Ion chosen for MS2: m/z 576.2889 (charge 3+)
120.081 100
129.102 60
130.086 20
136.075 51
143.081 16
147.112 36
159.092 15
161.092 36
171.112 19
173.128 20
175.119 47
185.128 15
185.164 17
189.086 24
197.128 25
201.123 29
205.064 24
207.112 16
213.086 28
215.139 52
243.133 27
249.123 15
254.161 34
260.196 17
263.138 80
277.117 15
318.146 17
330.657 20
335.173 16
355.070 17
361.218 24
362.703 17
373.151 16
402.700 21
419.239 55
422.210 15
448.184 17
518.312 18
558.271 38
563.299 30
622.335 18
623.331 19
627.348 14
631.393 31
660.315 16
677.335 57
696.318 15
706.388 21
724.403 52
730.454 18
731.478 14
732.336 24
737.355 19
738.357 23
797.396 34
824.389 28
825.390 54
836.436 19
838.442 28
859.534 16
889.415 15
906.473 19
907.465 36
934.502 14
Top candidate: PRPPDNPDNPYGFLK (0.99)
Precursor error: -1.5 ppm | Order taken from the database: P1-R2, P3-D5, P7-D8, Y11-F13
Peaks accounted for: 120.081 (imm F) | 129.102 (y1-H2O) | 130.086 (y1-NH3) | 136.075 (imm Y) | 147.112 (y1) | 254.161 (b2) | 260.196 (y2) | 318.146 (internal-PYG) | 330.657 (b6-NH3(2+)) | 362.703 (y6(2+)) | 563.299 (b5) | 627.348 (y5) | 660.315 (b6-NH3) | 677.335 (b6) | 724.403 (y6) | 737.355 (y13(2+)) | 838.442 (y7) | 889.415 (b8)

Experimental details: Organism: Arabidopsis thaliana. Conditions of this sample: strain: Col-0; genotype: wild type; material: thylakoid stroma lamellae fraction. The protease here was trypsin. Data were collected with HCD fragmentation on Q Exactive.